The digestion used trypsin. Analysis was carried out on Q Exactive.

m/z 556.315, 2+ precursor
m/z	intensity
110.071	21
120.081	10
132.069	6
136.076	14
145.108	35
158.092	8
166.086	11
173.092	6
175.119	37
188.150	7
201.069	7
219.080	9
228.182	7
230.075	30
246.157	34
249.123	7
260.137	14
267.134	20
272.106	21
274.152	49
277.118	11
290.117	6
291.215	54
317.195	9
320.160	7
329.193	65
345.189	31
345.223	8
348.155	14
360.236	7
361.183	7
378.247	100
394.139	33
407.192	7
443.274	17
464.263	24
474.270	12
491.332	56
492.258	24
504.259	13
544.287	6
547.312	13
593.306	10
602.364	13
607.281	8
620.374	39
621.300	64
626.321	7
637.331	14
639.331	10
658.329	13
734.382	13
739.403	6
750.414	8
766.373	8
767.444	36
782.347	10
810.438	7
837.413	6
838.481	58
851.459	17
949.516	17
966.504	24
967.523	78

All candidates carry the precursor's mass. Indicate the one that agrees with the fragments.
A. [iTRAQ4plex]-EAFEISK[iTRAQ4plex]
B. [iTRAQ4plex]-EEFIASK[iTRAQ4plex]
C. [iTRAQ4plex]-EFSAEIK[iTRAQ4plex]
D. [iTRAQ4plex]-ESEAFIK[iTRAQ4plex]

Which one? A, [iTRAQ4plex]-EAFEISK[iTRAQ4plex].

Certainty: 99%
Marked peaks:
291.215 → y1 +K[iTRAQ4plex]
378.247 → y2 +S
491.332 → y3 +I
620.374 → y4 +E
767.444 → y5 +F
838.481 → y6 +A
274.152 → b1 +[iTRAQ4plex]-E
345.189 → b2 +A
492.258 → b3 +F
621.300 → b4 +E
734.382 → b5 +I
360.236 → y2-18
602.364 → y4-18
750.414 → y5-17
246.157 → a1
317.195 → a2
464.263 → a3
593.306 → a4
547.312 → prec-18^2
249.123 → internal FE-28
277.118 → internal FE
348.155 → internal AFE
120.081 → imm F
145.108 → cleaved tag